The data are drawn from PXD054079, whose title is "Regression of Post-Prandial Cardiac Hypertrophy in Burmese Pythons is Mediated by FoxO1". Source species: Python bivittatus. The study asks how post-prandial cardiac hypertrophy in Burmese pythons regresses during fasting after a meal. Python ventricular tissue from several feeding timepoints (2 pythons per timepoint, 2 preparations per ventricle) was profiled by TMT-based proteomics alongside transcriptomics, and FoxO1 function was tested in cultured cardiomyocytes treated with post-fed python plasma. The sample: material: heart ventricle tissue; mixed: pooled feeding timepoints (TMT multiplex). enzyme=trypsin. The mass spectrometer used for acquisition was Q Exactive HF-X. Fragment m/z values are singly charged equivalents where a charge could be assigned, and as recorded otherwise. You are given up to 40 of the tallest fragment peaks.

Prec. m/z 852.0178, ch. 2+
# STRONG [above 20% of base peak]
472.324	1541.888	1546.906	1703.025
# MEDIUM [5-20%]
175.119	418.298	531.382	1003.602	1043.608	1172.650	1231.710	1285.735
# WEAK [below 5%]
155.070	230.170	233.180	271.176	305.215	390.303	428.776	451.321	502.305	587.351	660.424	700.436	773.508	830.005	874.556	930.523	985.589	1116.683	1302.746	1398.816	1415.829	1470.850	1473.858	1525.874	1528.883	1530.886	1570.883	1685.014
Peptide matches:
1. [TMTpro]-LLELTEIDALLR - 0.99
PTMs: a TMTpro tag on the N-terminus
Molecular formula: C71[13C]7H136N16[15N]2O23
Precursor error: +0.5 ppm
Source protein: Integrin beta (ITGB4, A0A9F2QX09)
Position in protein: 1067-1078
Taxon: Python bivittatus
Precursor neutral mass: 1702.021 Da
Order taken from the database: none
Fragment annotation: {"175.12": "y1", "271.18": "y2-NH3", "305.22": "whole tag", "390.30": "a1", "418.30": "b1", "472.32": "y4", "531.38": "b2", "587.35": "y5", "660.42": "b3", "700.44": "y6", "773.51": "b4", "874.56": "b5", "930.52": "y8", "985.59": "b6-H2O", "1003.60": "b6", "1043.61": "y9", "1116.68": "b7", "1172.65": "y10", "1231.71": "b8", "1285.74": "y11", "1302.75": "b9", "1415.83": "b10", "1703.03": "precursor"}